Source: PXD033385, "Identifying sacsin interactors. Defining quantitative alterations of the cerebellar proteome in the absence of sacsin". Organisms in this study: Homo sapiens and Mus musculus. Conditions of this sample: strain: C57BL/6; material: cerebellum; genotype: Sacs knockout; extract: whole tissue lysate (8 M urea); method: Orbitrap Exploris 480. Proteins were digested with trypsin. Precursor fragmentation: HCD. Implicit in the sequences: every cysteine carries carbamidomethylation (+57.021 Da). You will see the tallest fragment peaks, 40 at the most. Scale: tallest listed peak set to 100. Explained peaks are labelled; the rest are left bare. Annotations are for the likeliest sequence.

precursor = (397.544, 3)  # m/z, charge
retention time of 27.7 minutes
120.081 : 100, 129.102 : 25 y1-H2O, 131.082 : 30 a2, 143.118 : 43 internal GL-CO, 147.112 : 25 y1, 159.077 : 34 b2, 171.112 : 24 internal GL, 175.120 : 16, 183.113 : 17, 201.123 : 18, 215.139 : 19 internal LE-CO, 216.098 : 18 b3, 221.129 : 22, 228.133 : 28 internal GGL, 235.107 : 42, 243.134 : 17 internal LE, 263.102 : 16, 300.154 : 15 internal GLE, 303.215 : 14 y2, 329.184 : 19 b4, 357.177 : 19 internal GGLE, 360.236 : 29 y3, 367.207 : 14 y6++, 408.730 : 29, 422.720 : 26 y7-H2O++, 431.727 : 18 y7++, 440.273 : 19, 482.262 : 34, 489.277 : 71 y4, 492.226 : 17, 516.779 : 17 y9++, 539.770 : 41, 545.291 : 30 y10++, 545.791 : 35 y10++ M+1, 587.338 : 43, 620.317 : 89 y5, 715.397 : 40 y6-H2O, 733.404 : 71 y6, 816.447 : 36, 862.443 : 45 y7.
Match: TGGLELMEGRK, confident, 99%
Modifications: none | Chemical formula: C49H87N15O17S | Share of listed intensity explained: 64% | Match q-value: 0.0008 | Order not fixed by the main ion series: none